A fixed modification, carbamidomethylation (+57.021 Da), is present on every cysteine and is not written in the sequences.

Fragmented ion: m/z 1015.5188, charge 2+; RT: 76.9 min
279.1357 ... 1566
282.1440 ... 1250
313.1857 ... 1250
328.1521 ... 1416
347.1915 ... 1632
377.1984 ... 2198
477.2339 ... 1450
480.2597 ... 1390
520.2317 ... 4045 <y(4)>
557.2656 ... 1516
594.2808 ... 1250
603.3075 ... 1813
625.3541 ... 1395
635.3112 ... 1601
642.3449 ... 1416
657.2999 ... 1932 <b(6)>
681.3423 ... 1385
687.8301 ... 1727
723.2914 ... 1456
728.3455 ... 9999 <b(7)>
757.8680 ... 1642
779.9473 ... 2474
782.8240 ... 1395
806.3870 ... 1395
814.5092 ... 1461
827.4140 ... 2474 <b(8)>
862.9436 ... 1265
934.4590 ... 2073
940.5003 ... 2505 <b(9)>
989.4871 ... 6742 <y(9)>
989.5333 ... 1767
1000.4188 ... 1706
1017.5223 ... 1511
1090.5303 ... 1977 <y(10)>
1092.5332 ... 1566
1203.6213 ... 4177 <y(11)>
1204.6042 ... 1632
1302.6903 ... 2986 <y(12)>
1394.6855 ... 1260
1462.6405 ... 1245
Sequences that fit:
* [Acetyl]-ASLDDLAVLTGAEVISEER (confidence 0.35)
* another sequence or form (confidence 0.65)
Neutral mass: 2029.023 Da

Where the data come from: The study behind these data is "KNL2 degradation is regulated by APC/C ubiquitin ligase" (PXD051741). Organism: Arabidopsis thaliana. Experimental condition: extract: IgG bead affinity purification, in-gel tryptic digest. Proteins were proteolysed with trypsin. Instrument for these spectra: maXis.